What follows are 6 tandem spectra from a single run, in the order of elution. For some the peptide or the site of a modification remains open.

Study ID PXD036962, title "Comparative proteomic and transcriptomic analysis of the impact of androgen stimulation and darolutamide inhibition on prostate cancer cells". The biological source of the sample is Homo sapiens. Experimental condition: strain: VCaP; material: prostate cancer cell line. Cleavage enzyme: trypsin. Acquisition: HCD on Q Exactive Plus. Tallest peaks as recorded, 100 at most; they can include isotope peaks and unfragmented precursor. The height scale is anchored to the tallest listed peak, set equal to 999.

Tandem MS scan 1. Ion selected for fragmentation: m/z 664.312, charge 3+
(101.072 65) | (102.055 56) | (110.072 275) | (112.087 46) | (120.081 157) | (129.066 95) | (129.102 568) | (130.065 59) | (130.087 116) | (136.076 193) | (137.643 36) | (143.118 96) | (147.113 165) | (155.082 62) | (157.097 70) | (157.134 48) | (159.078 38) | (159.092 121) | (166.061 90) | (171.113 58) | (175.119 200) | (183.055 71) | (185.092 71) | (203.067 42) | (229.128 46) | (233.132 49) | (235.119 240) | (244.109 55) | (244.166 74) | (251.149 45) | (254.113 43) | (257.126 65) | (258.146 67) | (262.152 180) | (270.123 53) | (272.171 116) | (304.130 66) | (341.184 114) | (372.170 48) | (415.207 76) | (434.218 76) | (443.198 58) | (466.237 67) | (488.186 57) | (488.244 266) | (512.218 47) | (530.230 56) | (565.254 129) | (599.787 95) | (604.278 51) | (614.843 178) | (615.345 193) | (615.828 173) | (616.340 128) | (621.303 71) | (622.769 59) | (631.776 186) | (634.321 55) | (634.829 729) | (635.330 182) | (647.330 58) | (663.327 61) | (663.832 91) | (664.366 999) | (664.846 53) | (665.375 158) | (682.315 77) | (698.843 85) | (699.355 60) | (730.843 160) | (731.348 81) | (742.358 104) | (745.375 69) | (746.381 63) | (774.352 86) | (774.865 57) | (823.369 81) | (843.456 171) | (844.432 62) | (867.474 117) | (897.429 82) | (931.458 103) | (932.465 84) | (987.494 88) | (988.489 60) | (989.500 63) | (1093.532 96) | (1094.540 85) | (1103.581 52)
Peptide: GAAGWSPSSSGNPM[Oxidation]AKPESR as its M+1 isotope [99%]
Calculated mass: 1988.9010 Da
Protein match: Peroxynitrite isomerase THAP4 (THAP4, Q8WY91)
Assignments: 488.24 is y4 | 175.12 is y1 | 262.15 is y2 | 730.84 is y14++ | 616.34 is y5 | 159.09 is imm(W) | 742.36 is y15-CH4SO++ | 931.46 is y8 | 129.07 is b2 | 774.35 is y15++ | 698.84 is y14-CH4SO++ | 932.47 is y8 isotope | 731.35 is y14++ isotope | 682.32 is y13++ | 415.21 is a5 | 466.24 is y8++ | 101.07 is a2 | 257.13 is b4 | 443.20 is b5 | 102.06 is imm(E) | 530.23 is b6 | 512.22 is b6-H2O | 229.13 is a4 | 112.09 is imm(R-NH3)

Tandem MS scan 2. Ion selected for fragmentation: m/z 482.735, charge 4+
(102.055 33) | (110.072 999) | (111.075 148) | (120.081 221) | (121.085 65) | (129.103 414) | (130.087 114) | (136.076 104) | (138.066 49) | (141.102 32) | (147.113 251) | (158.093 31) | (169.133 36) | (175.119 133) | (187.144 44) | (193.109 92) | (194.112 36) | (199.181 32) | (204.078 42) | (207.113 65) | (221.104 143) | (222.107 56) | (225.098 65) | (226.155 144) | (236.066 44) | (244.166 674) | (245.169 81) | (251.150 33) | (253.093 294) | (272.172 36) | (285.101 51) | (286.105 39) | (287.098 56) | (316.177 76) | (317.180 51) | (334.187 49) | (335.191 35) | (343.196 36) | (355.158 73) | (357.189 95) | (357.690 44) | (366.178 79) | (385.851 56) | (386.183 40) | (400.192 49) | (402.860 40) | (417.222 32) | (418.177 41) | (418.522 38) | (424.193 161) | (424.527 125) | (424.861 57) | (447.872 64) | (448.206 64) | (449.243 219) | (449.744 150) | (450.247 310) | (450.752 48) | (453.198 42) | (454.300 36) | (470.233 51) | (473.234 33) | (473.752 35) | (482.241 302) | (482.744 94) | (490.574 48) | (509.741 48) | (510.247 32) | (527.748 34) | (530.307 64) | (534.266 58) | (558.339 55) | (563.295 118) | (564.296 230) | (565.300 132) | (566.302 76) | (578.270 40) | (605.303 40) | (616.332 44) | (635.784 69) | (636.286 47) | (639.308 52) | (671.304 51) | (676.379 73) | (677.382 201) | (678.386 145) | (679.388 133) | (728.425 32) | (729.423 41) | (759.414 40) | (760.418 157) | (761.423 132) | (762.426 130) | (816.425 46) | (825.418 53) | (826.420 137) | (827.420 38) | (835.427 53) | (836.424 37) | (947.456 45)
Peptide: DHIM[Oxidation]SHPALHDALNDPK as its M+1 isotope [99%]
Calculated mass: 1925.9054 Da
Protein match: tRNA:m(4)X modification enzyme TRM13 homolog (TRMT13, Q9NUP7)
Assignments: 110.07 is imm(H) | 244.17 is y2 | 129.10 is y1-H2O | 253.09 is b2 | 147.11 is y1 | 424.19 is b11+++ | 111.08 is imm(H) isotope | 226.16 is y2-H2O | 424.53 is b11+++ isotope | 130.09 is y1-NH3 | 245.17 is y2 isotope | 366.18 is b3 | 635.78 is b11++ | 225.10 is a2 | 447.87 is b12+++ | 448.21 is b12+++ isotope | 534.27 is internal PALHD | 424.86 is b11+++ 2nd isotope | 385.85 is b10+++ | 671.30 is b12++ | 509.74 is b9++ | 636.29 is b11++ isotope | 453.20 is b8++ | 578.27 is b10++ | 386.18 is b10+++ isotope | 605.30 is internal PALHDA | 473.23 is y4 | 510.25 is b9++ isotope

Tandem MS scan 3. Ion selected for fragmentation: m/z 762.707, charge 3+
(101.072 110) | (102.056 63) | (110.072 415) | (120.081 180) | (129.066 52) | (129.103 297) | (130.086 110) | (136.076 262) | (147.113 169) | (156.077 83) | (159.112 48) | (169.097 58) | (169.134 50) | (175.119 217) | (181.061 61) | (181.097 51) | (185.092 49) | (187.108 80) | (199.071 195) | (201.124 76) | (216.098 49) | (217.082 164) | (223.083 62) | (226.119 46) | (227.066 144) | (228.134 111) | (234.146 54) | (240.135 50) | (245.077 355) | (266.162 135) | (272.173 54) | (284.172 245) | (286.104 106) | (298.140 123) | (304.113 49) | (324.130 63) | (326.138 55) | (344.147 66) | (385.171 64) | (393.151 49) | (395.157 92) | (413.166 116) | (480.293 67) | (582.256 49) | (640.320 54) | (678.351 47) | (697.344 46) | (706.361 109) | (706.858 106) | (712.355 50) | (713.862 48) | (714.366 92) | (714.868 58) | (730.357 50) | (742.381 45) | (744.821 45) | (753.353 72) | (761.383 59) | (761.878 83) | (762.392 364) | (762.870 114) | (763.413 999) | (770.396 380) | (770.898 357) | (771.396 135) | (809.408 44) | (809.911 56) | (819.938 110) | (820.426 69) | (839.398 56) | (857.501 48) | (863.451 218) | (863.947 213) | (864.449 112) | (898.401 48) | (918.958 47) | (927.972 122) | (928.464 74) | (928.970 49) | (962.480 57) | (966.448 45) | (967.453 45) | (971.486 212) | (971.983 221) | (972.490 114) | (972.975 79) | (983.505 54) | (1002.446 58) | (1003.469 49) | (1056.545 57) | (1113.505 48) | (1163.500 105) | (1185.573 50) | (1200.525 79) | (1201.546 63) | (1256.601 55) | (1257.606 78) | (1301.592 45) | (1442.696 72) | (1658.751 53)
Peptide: EDVSESVGASGQRPVFC[Carbamidomethyl]PVHK as its M+1 isotope [99%]
Calculated mass: 2284.0906 Da
Protein match: E3 ubiquitin-protein ligase TRIM33 (TRIM33, Q9UPN9)
Assignments: 110.07 is imm(H) | 770.40 is y14++ | 770.90 is y14++ isotope | 245.08 is b2 | 129.10 is y1-H2O | 284.17 is y2 | 971.98 is y18++ isotope | 863.45 is y16++ | 863.95 is y16++ isotope | 971.49 is y18++ | 120.08 is imm(F) | 147.11 is y1 | 217.08 is a2 | 227.07 is b2-H2O | 771.40 is y14++ 2nd isotope | 266.16 is y2-H2O | 927.97 is y17++ | 413.17 is b4-H2O | 972.49 is y18++ 2nd isotope | 864.45 is y16++ 2nd isotope | 228.13 is internal VGA | 819.94 is y15++ | 130.09 is y1-NH3 | 101.07 is imm(Q) | 706.36 is y12++ | 286.10 is internal SES-H2O | 706.86 is y12++ isotope | 187.11 is internal VS | 480.29 is y4 | 344.15 is b3 | 102.06 is a1 | 169.10 is internal VS-H2O | 962.48 is y18-H2O++ | 326.14 is b3-H2O | 640.32 is y5 | 983.51 is y8 | 129.07 is internal GA | 304.11 is internal SES | 216.10 is internal GAS | 159.11 is internal VS-CO | 918.96 is y17-H2O++

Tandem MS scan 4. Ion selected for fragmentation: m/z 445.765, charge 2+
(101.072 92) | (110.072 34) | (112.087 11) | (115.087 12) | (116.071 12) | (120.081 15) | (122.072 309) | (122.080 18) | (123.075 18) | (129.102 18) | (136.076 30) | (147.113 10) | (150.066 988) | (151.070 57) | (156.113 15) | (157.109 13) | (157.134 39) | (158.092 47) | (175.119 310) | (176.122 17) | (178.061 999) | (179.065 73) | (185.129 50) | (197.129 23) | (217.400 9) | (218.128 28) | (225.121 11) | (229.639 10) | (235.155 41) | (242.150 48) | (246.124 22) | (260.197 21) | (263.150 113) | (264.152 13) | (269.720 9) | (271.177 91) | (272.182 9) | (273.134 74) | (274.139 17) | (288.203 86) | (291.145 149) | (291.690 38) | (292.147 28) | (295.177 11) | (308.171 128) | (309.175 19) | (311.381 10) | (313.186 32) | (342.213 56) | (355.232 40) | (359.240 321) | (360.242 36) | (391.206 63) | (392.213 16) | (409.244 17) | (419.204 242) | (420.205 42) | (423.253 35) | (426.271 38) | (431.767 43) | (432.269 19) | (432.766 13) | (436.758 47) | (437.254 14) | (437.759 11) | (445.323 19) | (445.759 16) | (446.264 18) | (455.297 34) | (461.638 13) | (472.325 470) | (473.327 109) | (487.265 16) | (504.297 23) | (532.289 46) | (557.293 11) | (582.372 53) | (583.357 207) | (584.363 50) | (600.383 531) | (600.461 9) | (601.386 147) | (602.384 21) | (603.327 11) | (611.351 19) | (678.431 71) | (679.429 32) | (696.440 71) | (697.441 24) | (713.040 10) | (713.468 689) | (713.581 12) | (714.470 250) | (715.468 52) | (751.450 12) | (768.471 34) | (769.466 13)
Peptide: [Formyl]-SRFLALR [80%]; or S[Formyl]RFLALR [5%]; or anything else [15%]
Assignments, taking the likeliest candidate: 472.33 is y4 | 359.24 is y3 | 175.12 is y1 | 419.20 is b3 | 473.33 is y4 isotope | 271.18 is y2-NH3 | 288.20 is y2 | 391.21 is a3 | 342.21 is y3-NH3 | 436.76 is precursor-H2O++ | 158.09 is y1-NH3 | 532.29 is b4 | 420.21 is b3 isotope | 360.24 is y3 isotope | 455.30 is y4-NH3 | 504.30 is a4 | 176.12 is y1 isotope | 392.21 is a3 isotope | 120.08 is imm(F) | 437.25 is precursor-NH3++ | 157.11 is y1-H2O | 112.09 is imm(R-NH3) | 437.76 is precursor-NH3++ isotope | 603.33 is b5 | 272.18 is y2-NH3 isotope

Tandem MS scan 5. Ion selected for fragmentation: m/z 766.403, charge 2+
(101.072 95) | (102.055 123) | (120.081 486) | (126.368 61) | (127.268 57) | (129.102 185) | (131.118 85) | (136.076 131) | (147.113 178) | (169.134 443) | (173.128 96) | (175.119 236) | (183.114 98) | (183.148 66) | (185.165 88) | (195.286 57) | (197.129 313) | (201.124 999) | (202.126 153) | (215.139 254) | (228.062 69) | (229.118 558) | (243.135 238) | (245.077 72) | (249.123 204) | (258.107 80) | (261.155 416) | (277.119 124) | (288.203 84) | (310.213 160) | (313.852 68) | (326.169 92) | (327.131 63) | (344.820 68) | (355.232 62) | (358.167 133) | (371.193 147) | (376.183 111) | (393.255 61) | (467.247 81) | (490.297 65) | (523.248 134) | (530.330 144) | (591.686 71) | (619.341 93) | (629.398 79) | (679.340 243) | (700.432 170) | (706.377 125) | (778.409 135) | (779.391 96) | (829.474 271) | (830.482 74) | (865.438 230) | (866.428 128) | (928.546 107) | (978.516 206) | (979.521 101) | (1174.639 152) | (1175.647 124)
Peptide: DLEPVLSVGVFN[Deamidated]NK [95%]
Calculated mass: 1530.7930 Da
Protein match: Torsin-1B (TOR1B, O14657)
Assignments: 201.12 is a2 | 229.12 is b2 | 120.08 is imm(F) | 169.13 is internal PV-CO | 261.16 is y2 | 197.13 is internal PV | 215.14 is internal LE-CO | 679.34 is y6 | 243.14 is internal LE | 865.44 is y8 | 978.52 is y9 | 129.10 is y1-H2O | 147.11 is y1 | 310.21 is internal PVL | 202.13 is a2 isotope | 1174.64 is y11 | 778.41 is y7 | 523.25 is y4 | 1175.65 is y11 isotope | 102.06 is imm(E) | 376.18 is y3 | 979.52 is y9 isotope | 326.17 is internal EPV

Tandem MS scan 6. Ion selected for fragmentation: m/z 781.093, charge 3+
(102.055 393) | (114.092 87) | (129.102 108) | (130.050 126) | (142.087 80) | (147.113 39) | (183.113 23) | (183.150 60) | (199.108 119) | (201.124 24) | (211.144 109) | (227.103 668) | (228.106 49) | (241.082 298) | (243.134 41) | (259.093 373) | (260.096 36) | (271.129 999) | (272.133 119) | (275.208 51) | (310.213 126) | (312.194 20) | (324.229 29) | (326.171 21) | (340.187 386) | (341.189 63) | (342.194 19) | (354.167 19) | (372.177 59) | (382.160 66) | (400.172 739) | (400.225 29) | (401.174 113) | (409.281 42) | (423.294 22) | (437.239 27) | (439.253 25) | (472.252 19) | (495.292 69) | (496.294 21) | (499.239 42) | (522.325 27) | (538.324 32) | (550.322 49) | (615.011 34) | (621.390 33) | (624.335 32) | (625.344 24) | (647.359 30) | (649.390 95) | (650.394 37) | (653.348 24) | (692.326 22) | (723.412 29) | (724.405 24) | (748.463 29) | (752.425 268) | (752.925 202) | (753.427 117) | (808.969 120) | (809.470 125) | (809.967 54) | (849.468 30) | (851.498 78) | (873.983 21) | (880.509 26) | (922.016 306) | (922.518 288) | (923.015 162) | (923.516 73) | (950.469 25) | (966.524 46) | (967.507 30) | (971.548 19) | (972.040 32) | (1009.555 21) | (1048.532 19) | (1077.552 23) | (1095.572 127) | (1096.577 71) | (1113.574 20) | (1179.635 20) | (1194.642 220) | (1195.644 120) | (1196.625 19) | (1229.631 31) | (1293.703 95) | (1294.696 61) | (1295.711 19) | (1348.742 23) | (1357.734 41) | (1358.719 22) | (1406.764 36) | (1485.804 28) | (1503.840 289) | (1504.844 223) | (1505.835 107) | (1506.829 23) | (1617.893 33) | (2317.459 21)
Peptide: [Formyl]-IEEVPELPLVVEDKVEGYKK [80%]; or anything else [20%]
Assignments: 271.13 is b2 | 400.17 is b3 | 227.10 is internal PE | 102.06 is imm(E) | 340.19 is internal PEL | 259.09 is internal EE | 922.02 is y16++ | 241.08 is internal EE-H2O | 1503.84 is y13 | 922.52 is y16++ isotope | 752.43 is y13++ | 1504.84 is y13 isotope | 1194.64 is y10 | 752.93 is y13++ isotope | 923.02 is y16++ 2nd isotope | 1095.57 is y9 | 310.21 is internal PLV | 809.47 is y14++ isotope | 1195.64 is y10 isotope | 808.97 is y14++ | 272.13 is b2 isotope | 199.11 is internal PE-CO | 753.43 is y13++ 2nd isotope | 401.17 is b3 isotope | 211.14 is internal LP | 129.10 is y1-H2O | 1505.84 is y13 2nd isotope | 649.39 is internal PELPLV | 1293.70 is y11 | 114.09 is a1 | 142.09 is b1 | 851.50 is y7 | 923.52 is y16++ 3rd isotope | 1096.58 is y9 isotope | 495.29 is y4 | 382.16 is b3-H2O | 341.19 is internal PEL isotope | 1294.70 is y11 isotope | 183.15 is internal LP-CO | 372.18 is a3 | 809.97 is y14++ 2nd isotope | 275.21 is y2 | 550.32 is internal PELPL | 228.11 is internal PE isotope | 966.52 is y8 | 499.24 is b4 | 409.28 is internal PLVV | 243.13 is a2 | 1357.73 is b12-H2O | 147.11 is y1 | 650.39 is internal PELPLV isotope | 260.10 is internal EE isotope | 538.32 is internal PLVVE | 624.34 is y5 | 647.36 is y11++ | 324.23 is internal LPL | 437.24 is internal PELP | 439.25 is internal VPEL | 653.35 is internal PLVVED | 625.34 is y5 isotope | 1077.55 is y9-H2O | 1506.83 is y13 3rd isotope | 423.29 is internal LPLV | 326.17 is internal EVP | 496.29 is y4 isotope | 342.19 is internal PEL 2nd isotope | 1295.71 is y11 2nd isotope | 971.55 is y17++